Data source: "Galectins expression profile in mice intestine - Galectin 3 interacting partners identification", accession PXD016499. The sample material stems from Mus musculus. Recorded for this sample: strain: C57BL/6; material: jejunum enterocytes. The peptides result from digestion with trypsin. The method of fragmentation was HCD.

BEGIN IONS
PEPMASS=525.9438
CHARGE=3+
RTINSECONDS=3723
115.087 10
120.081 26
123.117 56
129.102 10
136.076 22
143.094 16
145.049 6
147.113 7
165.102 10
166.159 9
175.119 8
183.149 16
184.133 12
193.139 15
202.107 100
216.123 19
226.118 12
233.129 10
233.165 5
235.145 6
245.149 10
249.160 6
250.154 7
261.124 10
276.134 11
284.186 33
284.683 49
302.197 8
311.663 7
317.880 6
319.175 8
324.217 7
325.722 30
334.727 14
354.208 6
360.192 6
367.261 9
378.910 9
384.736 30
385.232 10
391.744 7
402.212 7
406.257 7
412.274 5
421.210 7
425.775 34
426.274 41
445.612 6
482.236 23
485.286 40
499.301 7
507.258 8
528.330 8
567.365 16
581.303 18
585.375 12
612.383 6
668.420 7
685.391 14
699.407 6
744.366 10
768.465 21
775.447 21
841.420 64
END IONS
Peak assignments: 175.119 is y1 | 319.175 is y3 | 482.236 is y4 | 581.303 is y5 | 744.366 is y6 | 841.420 is y7 | 421.210 is y7(2+) | 311.663 is b5(2+) | 507.258 is b4-H2O | 136.076 is imm(Y)
Proposed peptides:
#1 (ac)-EKPQPIPYVYGSR (prob. 0.80)